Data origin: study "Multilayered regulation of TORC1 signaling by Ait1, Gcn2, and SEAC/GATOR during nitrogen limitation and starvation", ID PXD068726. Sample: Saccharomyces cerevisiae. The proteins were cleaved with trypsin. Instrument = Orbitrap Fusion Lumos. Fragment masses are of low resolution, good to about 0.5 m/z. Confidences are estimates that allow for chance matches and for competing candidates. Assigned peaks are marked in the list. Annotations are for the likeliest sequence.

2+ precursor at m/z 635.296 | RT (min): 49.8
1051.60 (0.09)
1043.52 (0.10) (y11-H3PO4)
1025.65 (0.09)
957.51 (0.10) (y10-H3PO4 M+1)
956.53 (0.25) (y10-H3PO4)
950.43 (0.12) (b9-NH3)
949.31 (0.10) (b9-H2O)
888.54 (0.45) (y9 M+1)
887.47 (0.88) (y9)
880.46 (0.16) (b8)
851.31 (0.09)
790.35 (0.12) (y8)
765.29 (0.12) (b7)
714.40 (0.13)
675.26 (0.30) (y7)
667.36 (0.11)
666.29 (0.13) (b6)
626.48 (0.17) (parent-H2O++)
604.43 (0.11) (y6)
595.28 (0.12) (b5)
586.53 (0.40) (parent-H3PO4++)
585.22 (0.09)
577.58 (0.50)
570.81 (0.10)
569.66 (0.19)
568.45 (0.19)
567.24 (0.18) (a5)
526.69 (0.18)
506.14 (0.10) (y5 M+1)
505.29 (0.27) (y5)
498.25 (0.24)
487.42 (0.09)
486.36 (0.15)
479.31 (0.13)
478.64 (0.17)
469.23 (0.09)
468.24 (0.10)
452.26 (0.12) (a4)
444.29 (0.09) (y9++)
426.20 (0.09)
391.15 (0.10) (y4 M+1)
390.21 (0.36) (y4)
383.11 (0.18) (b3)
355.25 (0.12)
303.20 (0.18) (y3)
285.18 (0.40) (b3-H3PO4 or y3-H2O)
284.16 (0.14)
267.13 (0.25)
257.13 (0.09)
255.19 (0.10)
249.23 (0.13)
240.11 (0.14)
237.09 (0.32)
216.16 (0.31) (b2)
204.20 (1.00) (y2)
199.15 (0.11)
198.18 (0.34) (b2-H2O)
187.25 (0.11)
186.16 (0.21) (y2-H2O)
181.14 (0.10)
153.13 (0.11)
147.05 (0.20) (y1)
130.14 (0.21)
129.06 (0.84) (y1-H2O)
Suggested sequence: KSS[Phospho]PDAVDSVGK (confident, 99%)
Modified residues: phosphorylation on S3; Formula: C49H85N14O23P; Share of listed intensity explained: 64%; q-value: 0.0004; Taxon: Saccharomyces cerevisiae